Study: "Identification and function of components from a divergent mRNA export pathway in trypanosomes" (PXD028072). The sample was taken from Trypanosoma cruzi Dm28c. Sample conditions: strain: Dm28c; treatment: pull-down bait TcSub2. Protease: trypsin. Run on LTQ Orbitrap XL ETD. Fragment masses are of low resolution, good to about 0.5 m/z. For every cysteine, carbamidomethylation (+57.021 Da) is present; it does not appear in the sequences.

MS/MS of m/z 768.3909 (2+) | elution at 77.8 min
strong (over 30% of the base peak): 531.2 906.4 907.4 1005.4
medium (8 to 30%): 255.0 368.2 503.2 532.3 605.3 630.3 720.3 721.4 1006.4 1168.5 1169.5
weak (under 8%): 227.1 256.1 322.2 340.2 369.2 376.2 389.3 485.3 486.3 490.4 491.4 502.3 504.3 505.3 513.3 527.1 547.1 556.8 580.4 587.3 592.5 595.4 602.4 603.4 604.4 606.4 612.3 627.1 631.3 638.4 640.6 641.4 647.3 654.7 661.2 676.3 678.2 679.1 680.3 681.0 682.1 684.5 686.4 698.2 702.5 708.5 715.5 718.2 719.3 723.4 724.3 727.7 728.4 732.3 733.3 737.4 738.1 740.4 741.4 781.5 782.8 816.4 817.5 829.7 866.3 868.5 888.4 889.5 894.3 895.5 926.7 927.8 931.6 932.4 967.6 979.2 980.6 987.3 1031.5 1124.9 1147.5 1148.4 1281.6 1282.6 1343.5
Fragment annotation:
389.3 y3 +TLR
490.4 y4 +T
605.3 y5 +D
720.3 y6 +D
906.4 y7 +W
1005.4 y8 +V
1168.5 y9 +Y
1281.6 y10 +I
255.0 b2 +[Delta:H(2)C(2)]-LD
368.2 b3 +I
531.2 b4 +Y
630.3 b5 +V
816.4 b6 +W
1147.5 b9 +DDT
888.4 y7-18
513.3 b4-18
612.3 b5-18
1343.5 b11-18
227.1 a2
602.4 a5
503.2 a4 or y8^2
369.2 b3 M+1
491.4 y4 M+1
532.3 b4 M+1
606.4 y5 M+1
631.3 b5 M+1
721.4 y6 M+1
817.5 b6 M+1
889.5 y7-18 M+1
907.4 y7 M+1
1006.4 y8 M+1
1148.4 b9 M+1
1169.5 y9 M+1
1282.6 y10 M+1
Assignment: [Delta:H(2)C(2)]-LDIYVWDDTTLR
Estimated probability: 90%
Alternatives: none found
Mods: an acetaldehyde adduct on the N-terminus
Calculated monoisotopic mass: 1534.7668 Da
Mass error: +0.3 ppm
Share of listed intensity explained: 80%
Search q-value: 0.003
Source protein: Trans-sialidase (TCDM_03085, V5DL56)
Measured neutral mass: 1534.767 Da
Residues the ladder does not order: L1-D2, T10-R12